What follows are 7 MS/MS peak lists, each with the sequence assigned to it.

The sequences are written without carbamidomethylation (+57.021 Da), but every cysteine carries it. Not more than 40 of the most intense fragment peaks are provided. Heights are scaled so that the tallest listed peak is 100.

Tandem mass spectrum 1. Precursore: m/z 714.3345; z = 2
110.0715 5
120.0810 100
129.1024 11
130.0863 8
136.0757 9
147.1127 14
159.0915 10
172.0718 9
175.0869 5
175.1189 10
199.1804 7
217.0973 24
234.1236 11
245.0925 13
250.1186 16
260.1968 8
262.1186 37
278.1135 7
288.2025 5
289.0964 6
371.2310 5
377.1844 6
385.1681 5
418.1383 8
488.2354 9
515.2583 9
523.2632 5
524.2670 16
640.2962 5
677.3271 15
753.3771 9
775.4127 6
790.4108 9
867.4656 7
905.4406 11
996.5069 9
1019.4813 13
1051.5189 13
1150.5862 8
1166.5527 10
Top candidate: FNFNDLCQELK
Conf.: 99%
Elemental formula: C63H94N16O20S | Monoisotopic mass: 1426.6551 Da | Mass error: -0.5 ppm | Bond coverage: 7 of 10
Ion assignments:
110.0715 5 = n/a
120.0810 100 = imm(F)
129.1024 11 = y1-H2O
130.0863 8 = y1-NH3
136.0757 9 = n/a
147.1127 14 = y1
159.0915 10 = n/a
172.0718 9 = n/a
175.0869 5 = n/a
175.1189 10 = n/a
199.1804 7 = n/a
217.0973 24 = n/a
234.1236 11 = a2
245.0925 13 = b2-NH3
250.1186 16 = n/a
260.1968 8 = y2
262.1186 37 = b2
278.1135 7 = n/a
288.2025 5 = n/a
289.0964 6 = int CQ
371.2310 5 = y3-H2O
377.1844 6 = n/a
385.1681 5 = n/a
418.1383 8 = int CQE
488.2354 9 = n/a
515.2583 9 = n/a
523.2632 5 = n/a
524.2670 16 = n/a
640.2962 5 = n/a
677.3271 15 = y5
753.3771 9 = n/a
775.4127 6 = n/a
790.4108 9 = y6
867.4656 7 = n/a
905.4406 11 = y7
996.5069 9 = n/a
1019.4813 13 = y8
1051.5189 13 = n/a
1150.5862 8 = n/a
1166.5527 10 = y9

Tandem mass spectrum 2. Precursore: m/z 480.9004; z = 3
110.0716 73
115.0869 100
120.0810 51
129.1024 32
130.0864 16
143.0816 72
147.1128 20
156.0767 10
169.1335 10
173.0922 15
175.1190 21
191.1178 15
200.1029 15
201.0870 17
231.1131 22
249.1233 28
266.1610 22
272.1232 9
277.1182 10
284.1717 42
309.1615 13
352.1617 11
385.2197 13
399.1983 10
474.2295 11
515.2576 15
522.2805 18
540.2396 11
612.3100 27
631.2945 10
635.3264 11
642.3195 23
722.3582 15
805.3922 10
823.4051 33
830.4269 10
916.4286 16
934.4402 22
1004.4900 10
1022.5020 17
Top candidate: AAEFAQTSHVDHK
Conf.: 99%
Elemental formula: C62H93N19O21 | Monoisotopic mass: 1439.6793 Da | Mass error: +0.0 ppm | Bond coverage: 9 of 12
Ion assignments:
110.0716 73 = imm(H)
115.0869 100 = a2
120.0810 51 = imm(F)
129.1024 32 = y1-H2O
130.0864 16 = y1-NH3
143.0816 72 = b2
147.1128 20 = y1
156.0767 10 = n/a
169.1335 10 = n/a
173.0922 15 = int AE-CO
175.1190 21 = n/a
191.1178 15 = n/a
200.1029 15 = y3²⁺
201.0870 17 = int AE
231.1131 22 = n/a
249.1233 28 = int EF-CO
266.1610 22 = y2-H2O
272.1232 9 = b3
277.1182 10 = int EF
284.1717 42 = y2
309.1615 13 = y5-H2O²⁺
352.1617 11 = int HVD
385.2197 13 = n/a
399.1983 10 = y3
474.2295 11 = n/a
515.2576 15 = n/a
522.2805 18 = n/a
540.2396 11 = n/a
612.3100 27 = n/a
631.2945 10 = n/a
635.3264 11 = y5
642.3195 23 = n/a
722.3582 15 = y6
805.3922 10 = y7-H2O
823.4051 33 = y7
830.4269 10 = n/a
916.4286 16 = n/a
934.4402 22 = y8-NH3
1004.4900 10 = y9-H2O
1022.5020 17 = y9

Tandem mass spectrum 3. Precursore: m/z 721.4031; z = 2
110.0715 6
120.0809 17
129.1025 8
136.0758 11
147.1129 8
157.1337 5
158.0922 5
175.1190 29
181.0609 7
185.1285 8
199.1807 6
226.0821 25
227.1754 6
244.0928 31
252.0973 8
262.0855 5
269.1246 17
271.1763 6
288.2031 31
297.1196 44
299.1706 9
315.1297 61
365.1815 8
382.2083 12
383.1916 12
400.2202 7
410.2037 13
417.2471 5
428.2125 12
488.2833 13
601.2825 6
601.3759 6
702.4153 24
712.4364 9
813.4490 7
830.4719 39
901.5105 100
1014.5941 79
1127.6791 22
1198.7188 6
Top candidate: ENALLAQTIAELR
Conf.: 99%
Elemental formula: C62H108N18O21 | Monoisotopic mass: 1440.7936 Da | Mass error: -1.4 ppm | Bond coverage: 10 of 12
Ion assignments:
110.0715 6 = n/a
120.0809 17 = n/a
129.1025 8 = n/a
136.0758 11 = n/a
147.1129 8 = n/a
157.1337 5 = int AL-CO
158.0922 5 = y1-NH3
175.1190 29 = y1
181.0609 7 = n/a
185.1285 8 = int AL
199.1807 6 = int LL-CO
226.0821 25 = b2-H2O
227.1754 6 = int LL
244.0928 31 = b2
252.0973 8 = n/a
262.0855 5 = n/a
269.1246 17 = n/a
271.1763 6 = y2-NH3
288.2031 31 = y2
297.1196 44 = b3-H2O
299.1706 9 = int NAL
315.1297 61 = b3
365.1815 8 = n/a
382.2083 12 = n/a
383.1916 12 = n/a
400.2202 7 = y3-NH3
410.2037 13 = b4-H2O
417.2471 5 = y3
428.2125 12 = b4
488.2833 13 = y4
601.2825 6 = n/a
601.3759 6 = n/a
702.4153 24 = y6
712.4364 9 = n/a
813.4490 7 = y7-NH3
830.4719 39 = y7
901.5105 100 = y8
1014.5941 79 = y9
1127.6791 22 = y10
1198.7188 6 = y11

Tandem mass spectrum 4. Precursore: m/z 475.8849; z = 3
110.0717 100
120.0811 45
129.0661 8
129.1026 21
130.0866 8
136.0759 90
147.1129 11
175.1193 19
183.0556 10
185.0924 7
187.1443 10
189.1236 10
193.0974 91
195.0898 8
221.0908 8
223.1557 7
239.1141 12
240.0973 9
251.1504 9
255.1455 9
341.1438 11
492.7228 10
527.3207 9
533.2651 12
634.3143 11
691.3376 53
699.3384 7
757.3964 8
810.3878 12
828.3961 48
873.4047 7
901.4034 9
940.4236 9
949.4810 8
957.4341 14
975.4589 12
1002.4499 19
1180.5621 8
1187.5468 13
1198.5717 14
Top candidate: GYETFHGTSSSPR
Conf.: 99%
Elemental formula: C61H88N18O22 | Monoisotopic mass: 1424.6321 Da | Mass error: +0.6 ppm | Bond coverage: 7 of 12
Ion assignments:
110.0717 100 = imm(H)
120.0811 45 = imm(F)
129.0661 8 = n/a
129.1026 21 = n/a
130.0866 8 = n/a
136.0759 90 = imm(Y)
147.1129 11 = n/a
175.1193 19 = y1
183.0556 10 = n/a
185.0924 7 = int SP
187.1443 10 = n/a
189.1236 10 = n/a
193.0974 91 = a2
195.0898 8 = n/a
221.0908 8 = b2
223.1557 7 = n/a
239.1141 12 = n/a
240.0973 9 = n/a
251.1504 9 = n/a
255.1455 9 = y2-NH3
341.1438 11 = n/a
492.7228 10 = n/a
527.3207 9 = n/a
533.2651 12 = y5
634.3143 11 = y6
691.3376 53 = y7
699.3384 7 = n/a
757.3964 8 = n/a
810.3878 12 = y8-H2O
828.3961 48 = y8
873.4047 7 = n/a
901.4034 9 = n/a
940.4236 9 = n/a
949.4810 8 = n/a
957.4341 14 = n/a
975.4589 12 = y9
1002.4499 19 = n/a
1180.5621 8 = n/a
1187.5468 13 = y11-H2O
1198.5717 14 = n/a

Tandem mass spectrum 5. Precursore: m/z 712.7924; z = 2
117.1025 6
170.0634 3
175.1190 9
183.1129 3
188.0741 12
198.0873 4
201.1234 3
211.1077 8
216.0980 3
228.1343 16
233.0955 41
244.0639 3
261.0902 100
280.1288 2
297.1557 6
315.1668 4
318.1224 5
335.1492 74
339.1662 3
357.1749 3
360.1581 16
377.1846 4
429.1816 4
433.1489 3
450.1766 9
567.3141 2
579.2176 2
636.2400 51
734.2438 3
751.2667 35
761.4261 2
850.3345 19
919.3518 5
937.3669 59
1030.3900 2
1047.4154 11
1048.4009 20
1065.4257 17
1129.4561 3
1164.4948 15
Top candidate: MEVQSVDGEDCR
Conf.: 99%
Elemental formula: C54H89N17O24S2 | Monoisotopic mass: 1423.5708 Da | Mass error: -0.4 ppm | Bond coverage: 10 of 11
Ion assignments:
117.1025 6 = n/a
170.0634 3 = n/a
175.1190 9 = y1
183.1129 3 = n/a
188.0741 12 = n/a
198.0873 4 = int QS-H2O
201.1234 3 = n/a
211.1077 8 = n/a
216.0980 3 = int QS
228.1343 16 = int VQ
233.0955 41 = a2
244.0639 3 = n/a
261.0902 100 = b2
280.1288 2 = n/a
297.1557 6 = int VQS-H2O
315.1668 4 = int VQS
318.1224 5 = y2-NH3
335.1492 74 = y2
339.1662 3 = int EVQ-H2O
357.1749 3 = int EVQ
360.1581 16 = b3
377.1846 4 = n/a
429.1816 4 = n/a
433.1489 3 = y3-NH3
450.1766 9 = y3
567.3141 2 = n/a
579.2176 2 = y4
636.2400 51 = y5
734.2438 3 = y6-NH3
751.2667 35 = y6
761.4261 2 = n/a
850.3345 19 = y7
919.3518 5 = y8-H2O
937.3669 59 = y8
1030.3900 2 = n/a
1047.4154 11 = y9-H2O
1048.4009 20 = y9-NH3
1065.4257 17 = y9
1129.4561 3 = n/a
1164.4948 15 = y10

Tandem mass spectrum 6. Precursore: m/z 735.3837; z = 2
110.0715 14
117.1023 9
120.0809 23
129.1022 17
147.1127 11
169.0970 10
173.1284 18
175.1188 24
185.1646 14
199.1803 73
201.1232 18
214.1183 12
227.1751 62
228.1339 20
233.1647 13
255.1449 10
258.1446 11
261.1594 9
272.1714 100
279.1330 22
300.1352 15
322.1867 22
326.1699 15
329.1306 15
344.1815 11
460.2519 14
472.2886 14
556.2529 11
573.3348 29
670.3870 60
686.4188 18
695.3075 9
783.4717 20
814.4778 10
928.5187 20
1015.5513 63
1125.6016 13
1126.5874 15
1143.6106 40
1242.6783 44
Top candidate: MPACNILPLGQQK
Conf.: 99%
Elemental formula: C63H108N18O18S2 | Monoisotopic mass: 1468.7530 Da | Mass error: -0.1 ppm | Bond coverage: 6 of 12
Ion assignments:
110.0715 14 = n/a
117.1023 9 = n/a
120.0809 23 = n/a
129.1022 17 = y1-H2O
147.1127 11 = y1
169.0970 10 = n/a
173.1284 18 = n/a
175.1188 24 = n/a
185.1646 14 = n/a
199.1803 73 = n/a
201.1232 18 = n/a
214.1183 12 = n/a
227.1751 62 = n/a
228.1339 20 = n/a
233.1647 13 = n/a
255.1449 10 = n/a
258.1446 11 = y2-NH3
261.1594 9 = n/a
272.1714 100 = n/a
279.1330 22 = n/a
300.1352 15 = b3
322.1867 22 = n/a
326.1699 15 = n/a
329.1306 15 = n/a
344.1815 11 = n/a
460.2519 14 = y4
472.2886 14 = n/a
556.2529 11 = n/a
573.3348 29 = y5
670.3870 60 = y6
686.4188 18 = n/a
695.3075 9 = n/a
783.4717 20 = y7
814.4778 10 = n/a
928.5187 20 = n/a
1015.5513 63 = n/a
1125.6016 13 = n/a
1126.5874 15 = n/a
1143.6106 40 = n/a
1242.6783 44 = n/a

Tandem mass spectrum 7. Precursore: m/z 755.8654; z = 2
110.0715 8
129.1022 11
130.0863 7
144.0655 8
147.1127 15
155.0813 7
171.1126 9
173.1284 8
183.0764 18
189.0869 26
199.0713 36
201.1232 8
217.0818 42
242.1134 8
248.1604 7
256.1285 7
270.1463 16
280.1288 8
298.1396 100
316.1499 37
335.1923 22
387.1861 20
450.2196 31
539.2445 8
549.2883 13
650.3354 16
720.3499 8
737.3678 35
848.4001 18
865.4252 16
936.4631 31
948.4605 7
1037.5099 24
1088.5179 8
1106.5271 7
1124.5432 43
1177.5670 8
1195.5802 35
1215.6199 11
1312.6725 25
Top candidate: DTVASTAQSTVDSTK
Conf.: 99%
Elemental formula: C60H103N17O28 | Monoisotopic mass: 1509.7158 Da | Mass error: +0.3 ppm | Bond coverage: 13 of 14
Ion assignments:
110.0715 8 = n/a
129.1022 11 = y1-H2O
130.0863 7 = y1-NH3
144.0655 8 = n/a
147.1127 15 = y1
155.0813 7 = n/a
171.1126 9 = int VA
173.1284 8 = int TV-CO
183.0764 18 = n/a
189.0869 26 = a2
199.0713 36 = b2-H2O
201.1232 8 = int TV
217.0818 42 = b2
242.1134 8 = n/a
248.1604 7 = y2
256.1285 7 = n/a
270.1463 16 = n/a
280.1288 8 = n/a
298.1396 100 = b3-H2O
316.1499 37 = b3
335.1923 22 = y3
387.1861 20 = b4
450.2196 31 = y4
539.2445 8 = n/a
549.2883 13 = y5
650.3354 16 = y6
720.3499 8 = n/a
737.3678 35 = y7
848.4001 18 = y8-NH3
865.4252 16 = y8
936.4631 31 = y9
948.4605 7 = n/a
1037.5099 24 = y10
1088.5179 8 = n/a
1106.5271 7 = y11-H2O
1124.5432 43 = y11
1177.5670 8 = y12-H2O
1195.5802 35 = y12
1215.6199 11 = n/a
1312.6725 25 = n/a

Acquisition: The study covers Spodoptera frugiperda and Trichoplusia ni. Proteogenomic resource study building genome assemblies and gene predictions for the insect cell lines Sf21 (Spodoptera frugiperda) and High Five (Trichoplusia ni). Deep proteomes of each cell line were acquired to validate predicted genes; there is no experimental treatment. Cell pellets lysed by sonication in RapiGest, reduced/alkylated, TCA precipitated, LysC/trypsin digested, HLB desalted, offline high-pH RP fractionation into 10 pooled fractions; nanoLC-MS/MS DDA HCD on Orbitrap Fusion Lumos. Enzyme: trypsin. These are deconvoluted peaks, so an ion of higher charge, the precursor included, can appear at its 1+ m/z.